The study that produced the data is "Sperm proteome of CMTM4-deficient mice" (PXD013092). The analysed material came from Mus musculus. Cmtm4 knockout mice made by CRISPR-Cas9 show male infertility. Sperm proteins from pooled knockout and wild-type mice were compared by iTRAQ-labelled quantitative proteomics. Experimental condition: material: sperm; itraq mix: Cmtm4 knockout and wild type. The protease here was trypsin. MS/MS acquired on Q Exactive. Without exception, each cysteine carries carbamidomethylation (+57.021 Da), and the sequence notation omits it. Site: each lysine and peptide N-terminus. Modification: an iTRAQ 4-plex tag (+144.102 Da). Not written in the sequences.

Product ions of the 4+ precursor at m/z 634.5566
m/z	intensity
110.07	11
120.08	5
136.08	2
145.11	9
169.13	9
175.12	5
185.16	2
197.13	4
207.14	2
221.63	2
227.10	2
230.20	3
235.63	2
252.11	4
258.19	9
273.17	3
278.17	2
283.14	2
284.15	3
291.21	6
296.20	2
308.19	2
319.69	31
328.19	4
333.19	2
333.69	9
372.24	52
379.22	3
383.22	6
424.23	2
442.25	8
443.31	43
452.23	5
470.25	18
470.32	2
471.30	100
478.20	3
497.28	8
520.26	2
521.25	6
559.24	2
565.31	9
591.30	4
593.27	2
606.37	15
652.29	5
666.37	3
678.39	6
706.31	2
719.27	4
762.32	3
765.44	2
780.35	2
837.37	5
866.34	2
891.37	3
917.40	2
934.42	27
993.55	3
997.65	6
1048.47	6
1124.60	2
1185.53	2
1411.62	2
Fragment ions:
Imm-H: 110.07
intact tag: 145.11
y1: 175.12
b3^2: 235.63
internal-PGQ: 283.14
b4^2: 284.15
internal-PVV: 296.20
internal-VID: 328.19
b2: 333.19
b5^2: 333.69
b6^2: 383.22
a3: 442.25
b3: 470.25
internal-PEHN: 478.20
b8^2: 497.28
y5: 521.25
y11^2: 593.27
y6: 652.29
b5: 666.37
y13^2: 706.31
b6: 765.44
y7: 780.35
y8: 837.37
y9-17: 917.40
y9: 934.42
b8: 993.55
y10: 1048.47
b9: 1124.60
y11: 1185.53
y13: 1411.62
Putative IDs:
1) TSHPVVIDMPEHNPGQMGGTMR (near certain, 99%)
Modifications: only the fixed ones | Elemental formula: C103[13C]3H171N32[15N]O33S3 | Error: +0.9 ppm | Bond coverage: 15 of 21 | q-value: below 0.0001 | Source protein: CTP synthase 1 (Ctps1, P70698) | Protein positions: 428-449 | Protein's organism: Mus musculus